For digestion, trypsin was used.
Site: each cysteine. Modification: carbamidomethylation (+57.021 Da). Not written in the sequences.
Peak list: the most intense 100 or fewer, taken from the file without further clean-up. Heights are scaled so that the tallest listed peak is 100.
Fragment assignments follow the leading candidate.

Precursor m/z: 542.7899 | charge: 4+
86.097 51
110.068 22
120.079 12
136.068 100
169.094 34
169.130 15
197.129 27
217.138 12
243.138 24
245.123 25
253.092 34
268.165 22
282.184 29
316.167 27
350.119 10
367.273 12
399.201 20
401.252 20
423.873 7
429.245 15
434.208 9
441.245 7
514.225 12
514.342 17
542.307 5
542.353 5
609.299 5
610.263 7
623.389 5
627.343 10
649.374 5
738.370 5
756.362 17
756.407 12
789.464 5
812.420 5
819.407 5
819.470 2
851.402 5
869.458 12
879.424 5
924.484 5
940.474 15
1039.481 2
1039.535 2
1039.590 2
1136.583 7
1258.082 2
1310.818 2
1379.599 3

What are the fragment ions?
immonium L/I at 86.097, immonium H at 110.068, immonium F at 120.079, a2 at 217.138, b2 at 245.123, internal APV at 268.165, internal PAI at 282.184, b3 at 316.167, y3 at 399.201, a4 at 401.252, b4 at 429.245, y4 at 514.225, y5-H2O at 609.299, y5-NH3 at 610.263, y6-H2O at 738.370, y6 at 756.362, b8 at 819.470, y7-H2O at 851.402, y7 at 869.458, y8 at 940.474, y9 at 1039.535, y10 at 1136.583

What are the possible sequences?
FPAIIYGGAAAPVAIELDHDK, 0.99

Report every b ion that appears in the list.
b2, b3, b4 and b8.